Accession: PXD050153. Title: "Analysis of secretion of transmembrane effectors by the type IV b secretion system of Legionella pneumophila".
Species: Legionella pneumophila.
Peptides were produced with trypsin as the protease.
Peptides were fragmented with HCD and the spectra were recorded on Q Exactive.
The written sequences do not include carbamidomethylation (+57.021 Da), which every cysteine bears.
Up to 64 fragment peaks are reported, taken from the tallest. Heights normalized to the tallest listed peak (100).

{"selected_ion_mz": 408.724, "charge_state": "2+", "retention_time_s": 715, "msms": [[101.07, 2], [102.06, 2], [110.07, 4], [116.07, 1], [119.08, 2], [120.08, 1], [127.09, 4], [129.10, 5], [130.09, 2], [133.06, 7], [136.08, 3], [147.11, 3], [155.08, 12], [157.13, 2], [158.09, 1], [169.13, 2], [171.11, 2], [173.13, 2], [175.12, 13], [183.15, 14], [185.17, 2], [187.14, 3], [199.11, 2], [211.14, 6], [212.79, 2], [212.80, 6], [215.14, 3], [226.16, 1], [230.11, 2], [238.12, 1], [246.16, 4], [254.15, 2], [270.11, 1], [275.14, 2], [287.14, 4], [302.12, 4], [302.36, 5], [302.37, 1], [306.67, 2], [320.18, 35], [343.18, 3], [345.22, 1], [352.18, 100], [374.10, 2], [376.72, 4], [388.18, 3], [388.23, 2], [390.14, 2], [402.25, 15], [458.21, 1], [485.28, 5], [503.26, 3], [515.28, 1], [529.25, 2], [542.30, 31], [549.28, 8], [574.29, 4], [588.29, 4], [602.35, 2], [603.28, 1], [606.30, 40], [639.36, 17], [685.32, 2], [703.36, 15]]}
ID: LPGM(ox)GVAR 99%
Mods: oxidation on M4 | Elemental formula: C34H61N11O10S | Theoretical neutral mass: 815.4324 Da | Matched intensity: 76% | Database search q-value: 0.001 | Neutral mass: 815.433 Da
Peak identities:
127.09: internal PG-CO
155.08: internal PG
158.09: y1-NH3
171.11: internal VA
175.12: y1
183.15: a2
211.14: b2
246.16: y2
275.14: y5++
302.12: internal PGM(ox)
320.18: y7-CH4SO++
345.22: y3
352.18: y7++
376.72: parent-CH4SO++
402.25: y4
458.21: internal PGM(ox)GV
485.28: y5-CH4SO
529.25: internal PGM(ox)GVA
542.30: y6-CH4SO
549.28: y5
606.30: y6
639.36: y7-CH4SO
703.36: y7